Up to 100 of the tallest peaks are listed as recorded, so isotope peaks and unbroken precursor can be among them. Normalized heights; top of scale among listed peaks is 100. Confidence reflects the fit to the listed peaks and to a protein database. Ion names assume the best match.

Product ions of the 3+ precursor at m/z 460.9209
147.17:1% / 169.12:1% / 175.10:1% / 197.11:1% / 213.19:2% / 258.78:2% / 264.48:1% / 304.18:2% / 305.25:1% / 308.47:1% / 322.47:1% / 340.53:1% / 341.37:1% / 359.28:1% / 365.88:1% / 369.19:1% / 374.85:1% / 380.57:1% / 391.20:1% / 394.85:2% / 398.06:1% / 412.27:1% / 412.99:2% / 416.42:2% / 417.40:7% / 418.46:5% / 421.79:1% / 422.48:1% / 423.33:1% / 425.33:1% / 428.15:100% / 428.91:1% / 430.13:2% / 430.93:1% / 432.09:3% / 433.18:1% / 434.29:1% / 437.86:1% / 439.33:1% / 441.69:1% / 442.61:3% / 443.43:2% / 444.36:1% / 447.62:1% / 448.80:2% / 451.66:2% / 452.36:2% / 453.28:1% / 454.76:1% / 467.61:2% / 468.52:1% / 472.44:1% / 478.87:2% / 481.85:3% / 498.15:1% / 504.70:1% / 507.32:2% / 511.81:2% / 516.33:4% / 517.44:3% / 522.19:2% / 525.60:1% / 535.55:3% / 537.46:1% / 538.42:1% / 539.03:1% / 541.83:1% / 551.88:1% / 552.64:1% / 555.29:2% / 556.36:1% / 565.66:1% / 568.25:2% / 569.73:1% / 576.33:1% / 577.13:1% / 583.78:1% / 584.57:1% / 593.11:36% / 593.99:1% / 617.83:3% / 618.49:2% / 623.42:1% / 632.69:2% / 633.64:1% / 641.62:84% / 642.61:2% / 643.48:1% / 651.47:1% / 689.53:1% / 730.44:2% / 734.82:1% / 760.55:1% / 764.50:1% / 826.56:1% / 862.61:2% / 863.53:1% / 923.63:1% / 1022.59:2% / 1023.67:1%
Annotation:
478.87,y8(2+)
535.55,y9(2+) +L
641.62,y11(2+) +PD
428.15,y11(3+)
394.85,b7(2+)
430.13,b8(2+) +A
617.83,b11(2+) +YPD
593.11,y10(2+) or y5
Assignment: VPDLLLHAYPDK
Confidence: 99%
Theoretical neutral mass: 1379.7449 Da
Precursor mass error: -2.9 ppm
Intensity explained: 65%
Bond coverage: 6 of 11
Measured neutral mass: 1379.741 Da
Residues whose order the peaks leave open: P2-D3, L5-H7, Y9-D11

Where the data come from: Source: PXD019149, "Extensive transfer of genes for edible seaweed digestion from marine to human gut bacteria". The sample under study is from Bacteroides thetaiotaomicron. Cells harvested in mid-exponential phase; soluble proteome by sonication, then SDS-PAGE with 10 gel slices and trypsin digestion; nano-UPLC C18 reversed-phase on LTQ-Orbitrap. Recorded for this sample: strain: 3731. The proteins were cleaved with trypsin. The measurements used LTQ Orbitrap Classic as the mass spectrometer and CID for fragmentation. Expect fragment mass errors of up to 0.5 m/z.